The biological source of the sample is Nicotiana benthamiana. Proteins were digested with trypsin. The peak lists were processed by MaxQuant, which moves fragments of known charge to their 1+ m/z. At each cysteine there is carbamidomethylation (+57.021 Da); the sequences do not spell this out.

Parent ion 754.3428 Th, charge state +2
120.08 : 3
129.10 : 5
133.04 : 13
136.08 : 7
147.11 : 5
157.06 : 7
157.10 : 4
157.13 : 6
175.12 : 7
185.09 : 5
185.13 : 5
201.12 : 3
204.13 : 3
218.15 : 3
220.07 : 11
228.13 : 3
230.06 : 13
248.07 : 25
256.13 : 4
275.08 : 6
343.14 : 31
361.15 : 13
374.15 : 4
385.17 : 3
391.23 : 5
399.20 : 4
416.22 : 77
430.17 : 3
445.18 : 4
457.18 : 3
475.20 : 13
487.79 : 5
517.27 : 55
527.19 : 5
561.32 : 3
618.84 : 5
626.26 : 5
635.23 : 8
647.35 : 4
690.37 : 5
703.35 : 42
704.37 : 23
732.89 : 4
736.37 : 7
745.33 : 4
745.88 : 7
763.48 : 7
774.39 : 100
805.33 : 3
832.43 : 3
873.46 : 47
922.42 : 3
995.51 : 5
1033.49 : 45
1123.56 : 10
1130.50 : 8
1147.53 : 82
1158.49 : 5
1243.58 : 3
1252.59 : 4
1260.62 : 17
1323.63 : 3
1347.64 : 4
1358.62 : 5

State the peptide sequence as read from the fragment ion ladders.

Precursor record: m/z 754.3428 | charge 2+ | neutral mass 1506.671 Da.

Series: y; read from: C-terminus; start: water plus a proton (19.018):
y1 175.12: +156.10 = R
y? 416.22: +241.10 = an open gap
y? 517.27: +101.05 = T
y? 703.35: +186.08 = W
y? 774.39: +71.04 = A
y? 873.46: +99.07 = V
y? 1033.49: +160.03 = C(+57.02)
y? 1147.53: +114.04 = N
y? 1260.62: +113.09 = L/I
y? 1347.64: +87.02 = S
The last y ion falls 160.04 short of MH+, which corresponds to C(+57.02)

b series, reading in from the N-terminus, initial value a proton (1.007):
b2 248.07: +247.06 = possibly C(+57.02) + S (order not shown)
b3 361.15: +113.08 = L/I
b4 475.20: +114.05 = N
b5 635.23: +160.03 = C(+57.02)
b7 805.33: +170.10 = possibly A + V, or G + L/I (order not shown)

So far the sequence reads CSLNCVAWT[gap 241.10]R, with masses in place of the unread parts. Mass does not tell L from I, so L stands for either.

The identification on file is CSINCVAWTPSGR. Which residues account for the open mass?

Gap 241.10 -> PSG (241.106)
The whole peptide comes to 1506.671 Da, against 1506.671 measured.

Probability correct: 99%
Assignments:
175.12: y1
416.22: y4
517.27: y5
703.35: y6
774.39: y7
873.46: y8
1033.49: y9
1147.53: y10
1260.62: y11
1347.64: y12
248.07: b2
361.15: b3
475.20: b4
635.23: b5
805.33: b7
399.20: y4-NH3
1130.50: y10-NH3
1243.58: y11-NH3
230.06: b2-H2O
343.14: b3-H2O
457.18: b4-H2O
133.04: a1
220.07: a2
745.33: p-H2O++
157.10: internal-PS-CO
185.09: internal-PS
201.12: internal-SI
228.13: internal-IN
275.08: internal-NC
374.15: internal-NCV
445.18: internal-NCVA